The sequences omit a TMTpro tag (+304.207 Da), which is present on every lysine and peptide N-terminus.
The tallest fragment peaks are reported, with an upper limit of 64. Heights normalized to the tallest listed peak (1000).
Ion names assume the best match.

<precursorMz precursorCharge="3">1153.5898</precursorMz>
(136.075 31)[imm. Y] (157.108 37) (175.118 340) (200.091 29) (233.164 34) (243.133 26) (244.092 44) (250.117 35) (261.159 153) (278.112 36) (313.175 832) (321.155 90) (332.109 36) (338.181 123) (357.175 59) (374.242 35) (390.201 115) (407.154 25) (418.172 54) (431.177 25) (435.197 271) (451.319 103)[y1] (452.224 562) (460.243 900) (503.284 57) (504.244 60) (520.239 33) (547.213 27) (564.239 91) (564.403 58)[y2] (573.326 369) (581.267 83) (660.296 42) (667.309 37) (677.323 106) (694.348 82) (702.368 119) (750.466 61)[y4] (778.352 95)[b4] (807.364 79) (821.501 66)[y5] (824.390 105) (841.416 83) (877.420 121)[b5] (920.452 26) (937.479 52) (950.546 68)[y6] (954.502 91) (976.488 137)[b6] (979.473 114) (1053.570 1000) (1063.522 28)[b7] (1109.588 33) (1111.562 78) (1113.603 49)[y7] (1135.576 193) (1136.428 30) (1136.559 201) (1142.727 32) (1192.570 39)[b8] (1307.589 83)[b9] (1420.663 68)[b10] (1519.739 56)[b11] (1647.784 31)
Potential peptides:
* ENDDVVSEDLVQQDVQDLYEAGELK | high, 90%
PTMs: only the fixed ones
Calculated mass: 3457.7233 Da
Share of listed intensity explained: 13%
Bond coverage: 14 of 24
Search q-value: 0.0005
Observed mass: 3457.748 Da
Order not shown by the fragments: E1-D4, Q12-L18, G22-E23

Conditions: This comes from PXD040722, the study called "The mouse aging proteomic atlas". The sample was obtained from Mus musculus. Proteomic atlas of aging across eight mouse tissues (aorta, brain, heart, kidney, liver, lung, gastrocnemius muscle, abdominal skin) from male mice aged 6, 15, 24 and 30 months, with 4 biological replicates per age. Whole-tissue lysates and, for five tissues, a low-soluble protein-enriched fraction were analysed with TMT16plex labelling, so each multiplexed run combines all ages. Sample details: strain: C57BL/6J; genotype: wild type; mixed in run: ages 6, 15, 24 and 30 months. The protein sample was treated with trypsin for digestion. Acquisition was done on Orbitrap Fusion Lumos.